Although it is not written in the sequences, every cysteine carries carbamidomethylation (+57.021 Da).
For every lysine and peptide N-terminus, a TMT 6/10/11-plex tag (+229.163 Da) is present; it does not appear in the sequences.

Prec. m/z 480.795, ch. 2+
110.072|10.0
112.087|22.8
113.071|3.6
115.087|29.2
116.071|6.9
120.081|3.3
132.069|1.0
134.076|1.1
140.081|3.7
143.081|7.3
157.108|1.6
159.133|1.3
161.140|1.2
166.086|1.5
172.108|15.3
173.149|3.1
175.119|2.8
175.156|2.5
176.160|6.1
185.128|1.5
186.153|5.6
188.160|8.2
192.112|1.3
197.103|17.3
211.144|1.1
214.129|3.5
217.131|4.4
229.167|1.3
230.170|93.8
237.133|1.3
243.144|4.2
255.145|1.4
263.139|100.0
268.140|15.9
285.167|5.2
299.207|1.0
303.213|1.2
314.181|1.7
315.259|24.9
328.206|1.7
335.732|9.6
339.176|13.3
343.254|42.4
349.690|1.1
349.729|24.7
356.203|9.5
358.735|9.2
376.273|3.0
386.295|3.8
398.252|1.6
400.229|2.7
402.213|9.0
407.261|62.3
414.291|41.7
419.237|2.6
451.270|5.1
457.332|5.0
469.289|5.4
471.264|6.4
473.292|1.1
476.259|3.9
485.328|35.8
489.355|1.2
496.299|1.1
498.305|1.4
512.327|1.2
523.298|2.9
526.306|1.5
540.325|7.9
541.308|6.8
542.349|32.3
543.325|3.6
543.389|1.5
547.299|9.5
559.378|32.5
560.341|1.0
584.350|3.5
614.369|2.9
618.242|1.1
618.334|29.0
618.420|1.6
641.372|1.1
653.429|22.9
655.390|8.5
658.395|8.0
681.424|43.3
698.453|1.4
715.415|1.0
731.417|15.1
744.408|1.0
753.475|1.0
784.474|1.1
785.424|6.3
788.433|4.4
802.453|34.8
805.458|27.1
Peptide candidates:
1. LAAGRPF (prob. 98%)
Monoisotopic mass: 959.5755 Da | Intensity explained: 53% | Taxon: Homo sapiens | Specificity: one end was not made by the enzyme
Identified fragments: y2 = 263.14; whole tag = 230.17; b5-17 = 681.42; b1 = 343.25; b2 = 414.29; b3 = 485.33; b4 = 542.35; y6 = 618.33; a1 = 315.26; b5^2+ = 349.73; Imm-R-17 = 112.09; y5 = 547.30; internal AAGR = 356.20; y3-17 = 402.21; internal AGR = 285.17; a3 = 457.33; y4 = 476.26; a2 = 386.30; Imm-F = 120.08; y3 = 419.24; b6^2+ = 398.25; y1 = 166.09; b5 = 698.45

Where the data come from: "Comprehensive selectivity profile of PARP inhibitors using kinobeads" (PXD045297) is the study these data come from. The sample was prepared from Homo sapiens. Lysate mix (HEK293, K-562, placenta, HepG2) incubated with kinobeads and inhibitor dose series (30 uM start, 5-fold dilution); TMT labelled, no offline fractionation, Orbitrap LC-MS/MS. Sample conditions: material: lysate mix of HEK293, K-562, HepG2 cells and placenta; method: kinobeads pull-down, TMT labelled. The enzyme used for digestion was trypsin.